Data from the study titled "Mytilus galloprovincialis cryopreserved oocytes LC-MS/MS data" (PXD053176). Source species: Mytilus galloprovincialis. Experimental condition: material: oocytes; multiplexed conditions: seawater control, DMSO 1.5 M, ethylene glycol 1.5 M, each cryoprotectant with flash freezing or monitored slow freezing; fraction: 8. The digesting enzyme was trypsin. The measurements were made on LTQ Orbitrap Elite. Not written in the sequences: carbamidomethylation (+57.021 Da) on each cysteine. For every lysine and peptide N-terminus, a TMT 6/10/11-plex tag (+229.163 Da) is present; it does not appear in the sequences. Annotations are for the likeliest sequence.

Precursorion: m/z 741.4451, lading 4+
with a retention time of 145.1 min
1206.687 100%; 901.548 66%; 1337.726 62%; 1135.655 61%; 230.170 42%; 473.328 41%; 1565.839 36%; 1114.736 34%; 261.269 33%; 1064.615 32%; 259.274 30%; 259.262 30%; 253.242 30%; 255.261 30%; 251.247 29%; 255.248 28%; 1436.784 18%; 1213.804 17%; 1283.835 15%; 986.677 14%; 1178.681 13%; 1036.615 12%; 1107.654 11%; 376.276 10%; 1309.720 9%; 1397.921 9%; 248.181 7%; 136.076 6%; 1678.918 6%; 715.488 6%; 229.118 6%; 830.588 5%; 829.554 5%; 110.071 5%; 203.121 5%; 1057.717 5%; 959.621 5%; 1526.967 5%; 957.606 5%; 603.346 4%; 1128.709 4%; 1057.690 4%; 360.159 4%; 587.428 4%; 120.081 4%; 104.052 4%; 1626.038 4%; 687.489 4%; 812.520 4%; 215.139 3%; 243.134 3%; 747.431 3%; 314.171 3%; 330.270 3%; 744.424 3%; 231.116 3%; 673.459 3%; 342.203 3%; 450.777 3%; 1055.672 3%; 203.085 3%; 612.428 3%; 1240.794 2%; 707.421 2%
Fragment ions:
376.276 y1
473.328 y2
830.588 y3
986.677 y5
1057.717 y6
1114.736 y7
1213.804 y8
1397.921 y10
1526.967 y11
1626.038 y12
587.428 b1
715.488 b2
901.548 b4
1064.615 b5
1135.655 b6
1206.687 b7
1337.726 b8
1436.784 b9
1565.839 b10
1678.918 b11
687.489 a2
1036.615 a5
1107.654 a6
203.085 internal AM
203.121 internal MV-CO
215.139 internal EL-CO
229.118 internal VE
231.116 internal MV
243.134 internal EL
314.171 internal ELA
342.203 internal VEL
360.159 internal MVE
104.052 imm(M)
136.076 imm(Y)
230.170 cleaved tag
Top hit: KQADYAAMVELAVGAGVKPK
Confidence: high, 99%
Chemical formula: C123[13C]16H232N28[15N]4O35S | Calculated mass: 2961.7497 Da | Precursor mass error: +0.5 ppm | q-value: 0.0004 | Protein match: ATP synthase F(0) complex subunit e, mitochondrial (MGAL_10B020123, A0A8B6H2X2) | Residues: 64-83 | Taxon: Mytilus galloprovincialis